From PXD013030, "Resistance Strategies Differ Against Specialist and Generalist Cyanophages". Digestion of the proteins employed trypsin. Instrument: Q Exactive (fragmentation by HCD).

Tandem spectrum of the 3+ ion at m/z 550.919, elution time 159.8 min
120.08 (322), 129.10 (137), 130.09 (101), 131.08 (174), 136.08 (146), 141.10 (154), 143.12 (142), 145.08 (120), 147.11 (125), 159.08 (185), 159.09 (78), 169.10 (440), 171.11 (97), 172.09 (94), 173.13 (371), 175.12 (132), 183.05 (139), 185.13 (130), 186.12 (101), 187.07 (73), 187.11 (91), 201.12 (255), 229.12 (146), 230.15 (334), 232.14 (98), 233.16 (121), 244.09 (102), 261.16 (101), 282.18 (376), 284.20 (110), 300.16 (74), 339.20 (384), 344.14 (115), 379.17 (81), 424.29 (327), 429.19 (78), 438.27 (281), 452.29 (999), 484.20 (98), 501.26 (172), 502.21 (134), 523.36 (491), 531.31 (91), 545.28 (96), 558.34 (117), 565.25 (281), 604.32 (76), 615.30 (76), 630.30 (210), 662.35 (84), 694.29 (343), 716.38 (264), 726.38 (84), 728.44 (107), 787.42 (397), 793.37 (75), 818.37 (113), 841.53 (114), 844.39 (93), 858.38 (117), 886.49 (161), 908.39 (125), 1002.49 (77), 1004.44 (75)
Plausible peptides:
1. SAIDDLQDVEWM(ox)GR	confident, 99%
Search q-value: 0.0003
Precursor neutral mass: 1649.735 Da
Interpreted peaks:
a2	131.08
b2	159.08
immonium W	159.09
y1	175.12
y2	232.14
y3	379.17
b5-H2O	484.20
y4-CH4SO	501.26
b5	502.21
y4	565.25
b6	615.30
y5-CH4SO	630.30
y5	694.29
y6	793.37
y7-CH4SO	844.39
b8	858.38
y7	908.39